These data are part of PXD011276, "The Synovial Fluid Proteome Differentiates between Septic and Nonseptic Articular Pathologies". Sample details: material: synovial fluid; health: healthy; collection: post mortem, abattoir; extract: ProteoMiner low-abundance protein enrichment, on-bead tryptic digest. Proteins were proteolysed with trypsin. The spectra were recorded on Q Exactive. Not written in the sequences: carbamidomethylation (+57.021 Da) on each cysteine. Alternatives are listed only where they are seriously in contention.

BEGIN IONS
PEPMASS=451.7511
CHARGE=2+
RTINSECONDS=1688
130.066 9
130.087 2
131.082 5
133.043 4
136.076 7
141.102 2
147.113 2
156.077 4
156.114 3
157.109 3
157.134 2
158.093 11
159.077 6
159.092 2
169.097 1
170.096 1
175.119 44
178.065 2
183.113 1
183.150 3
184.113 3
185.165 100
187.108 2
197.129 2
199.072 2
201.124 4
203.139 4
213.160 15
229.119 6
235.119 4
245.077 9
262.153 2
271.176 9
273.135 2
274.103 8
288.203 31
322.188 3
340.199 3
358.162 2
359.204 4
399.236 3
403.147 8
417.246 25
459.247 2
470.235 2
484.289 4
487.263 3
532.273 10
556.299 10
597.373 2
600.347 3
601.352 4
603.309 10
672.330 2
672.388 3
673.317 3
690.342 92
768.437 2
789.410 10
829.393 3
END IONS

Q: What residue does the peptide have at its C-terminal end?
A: Arginine (R)

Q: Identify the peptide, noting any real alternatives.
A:
1) LVSADELR | very strong

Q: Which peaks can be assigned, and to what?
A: 185.165 (a2), 690.342 (y6), 175.119 (y1), 288.203 (y2), 417.246 (y3), 213.160 (b2), 158.093 (y1-17), 532.273 (y4), 789.410 (y7), 603.309 (y5), 245.077 (DE internal), 271.176 (y2-17), 403.147 (SADE internal), 274.103 (SAD internal), 159.077 (SA internal), 131.082 (SA-28 internal), 673.317 (y6-17), 399.236 (y3-18), 157.109 (y1-18), 358.162 (DEL internal), 672.330 (y6-18), 187.108 (VS internal), 169.097 (VS-18 internal)

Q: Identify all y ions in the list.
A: y1, y2, y3, y4, y5, y6 and y7.